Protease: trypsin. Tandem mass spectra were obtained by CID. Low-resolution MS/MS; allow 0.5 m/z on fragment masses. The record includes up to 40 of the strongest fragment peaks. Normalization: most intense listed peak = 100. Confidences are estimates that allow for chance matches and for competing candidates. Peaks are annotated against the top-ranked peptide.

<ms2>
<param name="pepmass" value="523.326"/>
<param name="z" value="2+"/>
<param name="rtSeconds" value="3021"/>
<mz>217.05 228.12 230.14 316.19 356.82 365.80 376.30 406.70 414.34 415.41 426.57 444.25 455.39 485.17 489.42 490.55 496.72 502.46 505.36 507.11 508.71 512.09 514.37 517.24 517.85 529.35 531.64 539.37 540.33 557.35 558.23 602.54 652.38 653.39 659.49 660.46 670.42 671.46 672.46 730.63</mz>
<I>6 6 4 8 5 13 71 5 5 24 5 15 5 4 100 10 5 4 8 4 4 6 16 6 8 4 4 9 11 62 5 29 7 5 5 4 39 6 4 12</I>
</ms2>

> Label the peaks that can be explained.
y1 +K[TMT6plex]	376.30
y2 +L	489.42
y3 +I	602.54
y4 +Q	730.63
y4++	365.80
y5++ +V	415.41
b2 +SE	217.05
b3 +V	316.19
b4 +Q	444.25
b5 +I	557.35
b6 +L	670.42
b5-H2O	539.37
b5-NH3	540.33
b6-H2O	652.38
a5	529.35
precursor-H2O++	514.37
y2 iso1	490.55
b5 iso1	558.23
b6 iso1	671.46

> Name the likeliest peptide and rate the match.
1. SEVQILK[TMT6plex] (very strong)

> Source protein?
ATP-dependent translocase ABCB1 (Abcb1b, P06795), residues 404 to 410; the same sequence is also encoded elsewhere (other genes: 1).

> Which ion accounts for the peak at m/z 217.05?
At m/z 217.05 the ion is b2, which denotes the first 2 residues (SE), charge 1+.